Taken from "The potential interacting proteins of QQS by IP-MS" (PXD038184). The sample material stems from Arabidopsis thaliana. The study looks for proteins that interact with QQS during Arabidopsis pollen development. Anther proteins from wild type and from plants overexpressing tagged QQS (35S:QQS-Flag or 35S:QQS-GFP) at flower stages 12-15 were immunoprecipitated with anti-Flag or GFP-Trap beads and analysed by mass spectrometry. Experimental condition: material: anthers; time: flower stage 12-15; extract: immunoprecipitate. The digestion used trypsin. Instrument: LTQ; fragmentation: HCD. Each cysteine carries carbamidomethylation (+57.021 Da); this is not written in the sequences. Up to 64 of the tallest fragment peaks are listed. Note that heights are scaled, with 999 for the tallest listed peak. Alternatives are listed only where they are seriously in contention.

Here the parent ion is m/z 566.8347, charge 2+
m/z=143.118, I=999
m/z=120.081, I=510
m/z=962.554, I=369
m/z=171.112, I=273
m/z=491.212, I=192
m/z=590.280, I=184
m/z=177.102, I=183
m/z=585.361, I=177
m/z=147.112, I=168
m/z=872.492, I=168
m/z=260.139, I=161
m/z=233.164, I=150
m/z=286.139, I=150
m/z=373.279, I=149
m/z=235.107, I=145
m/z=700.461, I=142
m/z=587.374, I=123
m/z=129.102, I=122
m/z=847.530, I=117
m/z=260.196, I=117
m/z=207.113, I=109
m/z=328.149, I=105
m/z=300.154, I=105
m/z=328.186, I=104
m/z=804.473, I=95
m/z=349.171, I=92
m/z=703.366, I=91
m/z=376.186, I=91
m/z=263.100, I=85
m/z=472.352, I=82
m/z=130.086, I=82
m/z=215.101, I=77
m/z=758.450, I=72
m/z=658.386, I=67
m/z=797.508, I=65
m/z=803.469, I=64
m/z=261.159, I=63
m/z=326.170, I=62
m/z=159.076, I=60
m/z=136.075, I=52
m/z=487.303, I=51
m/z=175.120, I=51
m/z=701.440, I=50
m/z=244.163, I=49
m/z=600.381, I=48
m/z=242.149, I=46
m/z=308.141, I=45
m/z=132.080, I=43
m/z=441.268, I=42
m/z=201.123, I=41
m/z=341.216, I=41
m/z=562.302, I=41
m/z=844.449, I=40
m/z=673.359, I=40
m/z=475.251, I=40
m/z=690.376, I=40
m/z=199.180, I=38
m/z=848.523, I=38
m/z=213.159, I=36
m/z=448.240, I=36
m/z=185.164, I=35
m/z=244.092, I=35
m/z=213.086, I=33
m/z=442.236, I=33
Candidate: AVDFLDVLLK, probability 0.99
Modified residues: none
Elemental formula: C54H89N11O15
Matched intensity: 62%
Bond coverage: 8 of 9
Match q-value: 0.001
Precursor neutral mass: 1131.655 Da
Order not fixed by the main ion series: A1-V2
Labelled peaks:
120.081 immonium F
129.102 y_1-18
130.086 y_1-17
143.118 a_2
147.112 y_1
171.112 b_2
185.164 int. VL-28
213.159 int. VL
215.101 int. VD
233.164 int. FL-28
235.107 int. DF-28
260.196 y_2
261.159 int. FL
263.100 int. DF
286.139 b_3
328.186 int. LDV
373.279 y_3
376.186 int. DFL
441.268 int. LDVL
472.352 y_4
475.251 int. VDFL
491.212 int. DFLD
587.374 y_5
700.461 y_6
847.530 y_7
962.554 y_8